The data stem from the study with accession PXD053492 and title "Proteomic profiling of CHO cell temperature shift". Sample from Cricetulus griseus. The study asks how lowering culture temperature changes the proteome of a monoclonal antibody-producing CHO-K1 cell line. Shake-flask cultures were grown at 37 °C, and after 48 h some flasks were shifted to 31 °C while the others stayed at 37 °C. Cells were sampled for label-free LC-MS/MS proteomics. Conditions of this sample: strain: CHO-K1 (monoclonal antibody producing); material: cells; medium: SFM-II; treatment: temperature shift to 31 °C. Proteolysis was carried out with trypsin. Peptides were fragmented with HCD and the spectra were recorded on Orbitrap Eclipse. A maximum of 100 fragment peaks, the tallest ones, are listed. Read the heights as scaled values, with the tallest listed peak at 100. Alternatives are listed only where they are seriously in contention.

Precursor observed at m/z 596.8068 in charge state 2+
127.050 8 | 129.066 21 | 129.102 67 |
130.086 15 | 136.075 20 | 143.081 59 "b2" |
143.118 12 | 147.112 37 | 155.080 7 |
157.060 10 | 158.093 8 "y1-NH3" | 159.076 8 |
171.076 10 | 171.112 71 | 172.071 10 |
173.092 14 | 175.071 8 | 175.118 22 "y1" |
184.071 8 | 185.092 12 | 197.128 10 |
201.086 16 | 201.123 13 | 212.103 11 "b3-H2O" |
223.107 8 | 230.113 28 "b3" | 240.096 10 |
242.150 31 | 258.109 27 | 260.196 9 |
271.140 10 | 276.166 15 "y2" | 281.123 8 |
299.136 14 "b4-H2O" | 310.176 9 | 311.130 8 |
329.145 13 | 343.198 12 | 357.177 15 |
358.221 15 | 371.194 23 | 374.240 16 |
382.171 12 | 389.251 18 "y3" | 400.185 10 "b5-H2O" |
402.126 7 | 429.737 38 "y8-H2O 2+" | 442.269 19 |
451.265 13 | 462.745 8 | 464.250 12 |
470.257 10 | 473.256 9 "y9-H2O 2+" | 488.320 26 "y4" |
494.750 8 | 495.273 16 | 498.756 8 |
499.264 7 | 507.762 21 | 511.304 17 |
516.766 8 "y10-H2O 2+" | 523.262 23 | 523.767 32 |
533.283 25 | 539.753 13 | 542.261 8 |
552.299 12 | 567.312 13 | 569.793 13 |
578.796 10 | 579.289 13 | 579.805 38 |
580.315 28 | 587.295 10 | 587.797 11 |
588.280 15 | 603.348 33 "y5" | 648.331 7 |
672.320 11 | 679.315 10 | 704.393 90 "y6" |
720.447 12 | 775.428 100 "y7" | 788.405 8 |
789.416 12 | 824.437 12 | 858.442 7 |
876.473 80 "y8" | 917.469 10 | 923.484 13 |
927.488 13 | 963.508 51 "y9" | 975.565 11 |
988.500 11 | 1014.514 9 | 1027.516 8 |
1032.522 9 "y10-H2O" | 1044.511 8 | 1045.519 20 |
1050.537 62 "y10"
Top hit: AASSTATDVITR, 99%
PTMs: none
Molecular formula: C48H85N15O20
Error: -8.8 ppm
Intensity explained: 37%
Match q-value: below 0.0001
Measured neutral mass: 1191.599 Da
Stretches of unproven order: none